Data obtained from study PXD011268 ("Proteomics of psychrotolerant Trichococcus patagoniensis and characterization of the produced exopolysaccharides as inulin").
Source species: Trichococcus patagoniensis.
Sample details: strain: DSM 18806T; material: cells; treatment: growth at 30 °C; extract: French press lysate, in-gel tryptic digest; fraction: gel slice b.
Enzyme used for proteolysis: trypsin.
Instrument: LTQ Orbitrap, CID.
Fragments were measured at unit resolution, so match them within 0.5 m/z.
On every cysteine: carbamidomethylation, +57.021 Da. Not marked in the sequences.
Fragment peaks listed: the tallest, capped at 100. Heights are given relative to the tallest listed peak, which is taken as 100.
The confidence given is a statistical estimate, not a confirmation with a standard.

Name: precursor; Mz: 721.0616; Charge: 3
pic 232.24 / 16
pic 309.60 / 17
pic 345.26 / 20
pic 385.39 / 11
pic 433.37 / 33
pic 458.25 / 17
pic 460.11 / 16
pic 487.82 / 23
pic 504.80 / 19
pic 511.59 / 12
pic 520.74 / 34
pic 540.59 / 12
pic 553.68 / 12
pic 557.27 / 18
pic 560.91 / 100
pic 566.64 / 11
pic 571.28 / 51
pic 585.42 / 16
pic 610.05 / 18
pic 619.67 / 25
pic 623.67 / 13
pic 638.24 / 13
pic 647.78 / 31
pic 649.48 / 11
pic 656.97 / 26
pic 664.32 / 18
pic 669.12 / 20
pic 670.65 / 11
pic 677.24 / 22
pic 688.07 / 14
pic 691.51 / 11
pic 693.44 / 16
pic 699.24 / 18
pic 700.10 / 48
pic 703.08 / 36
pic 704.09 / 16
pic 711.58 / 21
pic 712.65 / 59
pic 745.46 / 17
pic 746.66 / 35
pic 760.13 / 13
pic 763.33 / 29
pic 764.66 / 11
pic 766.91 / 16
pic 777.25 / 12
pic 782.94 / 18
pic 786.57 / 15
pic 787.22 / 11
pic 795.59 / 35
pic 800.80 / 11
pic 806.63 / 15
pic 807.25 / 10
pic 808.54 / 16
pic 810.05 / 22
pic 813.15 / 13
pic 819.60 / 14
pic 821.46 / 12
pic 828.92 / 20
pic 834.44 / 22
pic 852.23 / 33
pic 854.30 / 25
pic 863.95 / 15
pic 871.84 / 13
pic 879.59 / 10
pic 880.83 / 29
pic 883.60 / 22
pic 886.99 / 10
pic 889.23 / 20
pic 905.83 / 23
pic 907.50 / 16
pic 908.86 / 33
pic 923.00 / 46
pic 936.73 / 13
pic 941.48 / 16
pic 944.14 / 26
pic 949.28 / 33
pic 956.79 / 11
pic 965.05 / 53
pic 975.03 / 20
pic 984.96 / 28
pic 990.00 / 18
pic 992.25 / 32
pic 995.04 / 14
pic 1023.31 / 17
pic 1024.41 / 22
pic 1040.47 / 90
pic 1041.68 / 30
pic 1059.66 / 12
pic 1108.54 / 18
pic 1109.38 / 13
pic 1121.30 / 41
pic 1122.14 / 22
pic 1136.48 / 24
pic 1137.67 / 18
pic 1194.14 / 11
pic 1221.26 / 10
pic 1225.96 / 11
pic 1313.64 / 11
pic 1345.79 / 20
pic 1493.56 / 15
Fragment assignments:
458.25 y4
487.82 b10-H2O^2
520.74 y10^2
560.91 b11^2
571.28 y5
585.42 y11^2
638.24 b13^2
664.32 y13^2
700.10 y14^2
746.66 b15^2
763.33 b7
795.59 b16^2
852.23 b17^2
908.86 b18^2
1040.47 y10
1121.30 b11
1122.14 b11+i
Best hit: EAIQHAIASAEPGDTVILLGR
Confidence in the match: 99%
PTMs: none | Chemical formula: C94H157N27O31 | Theoretical neutral mass: 2160.1539 Da | Matched intensity: 29% | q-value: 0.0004 | Source protein: UDP-N-acetylmuramyl-tripeptide synthetase (murE, A0A2T5IMI4) | Protein positions: 444-464 | Order not shown by the fragments: E1-I7, S9-A10, P12-G13, D14-T15, L19-R21